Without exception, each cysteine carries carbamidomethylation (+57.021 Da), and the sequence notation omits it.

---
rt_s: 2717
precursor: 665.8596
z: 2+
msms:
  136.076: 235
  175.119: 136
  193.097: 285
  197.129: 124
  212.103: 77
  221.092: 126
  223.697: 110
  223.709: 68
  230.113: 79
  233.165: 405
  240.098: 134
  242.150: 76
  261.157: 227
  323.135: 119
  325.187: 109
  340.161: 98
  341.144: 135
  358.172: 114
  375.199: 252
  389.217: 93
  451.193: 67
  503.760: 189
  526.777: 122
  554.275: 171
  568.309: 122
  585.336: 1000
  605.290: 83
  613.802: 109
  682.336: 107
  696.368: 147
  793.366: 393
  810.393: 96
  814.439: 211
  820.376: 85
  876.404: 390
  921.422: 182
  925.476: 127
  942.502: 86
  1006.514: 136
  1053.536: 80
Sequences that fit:
* FLQQTQPLNGGK [high, 90%]
Elemental formula: C59H95N17O18; Theoretical neutral mass: 1329.7041 Da; Explained intensity: 48%; Species: Cajanus cajan; Precursor neutral mass: 1329.705 Da
Interpreted peaks:
ion	m/z
internal QT-H2O	212.103
internal QT	230.113
a2	233.165
internal LQ	242.150
b2	261.157
internal PLN	325.187
y4-NH3	358.172
y4	375.199
b3	389.217
y10-H2O++	526.777
y6-NH3	568.309
y6	585.336
y7-NH3	696.368
y8	814.439
y9-NH3	925.476
y9	942.502
b9-NH3	1053.536

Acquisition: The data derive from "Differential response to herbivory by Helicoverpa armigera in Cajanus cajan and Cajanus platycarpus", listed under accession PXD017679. The sample analysed here came from Cajanus cajan. Sample details: material: leaf. Proteolysis: trypsin. The measurements were made on Q Exactive HF.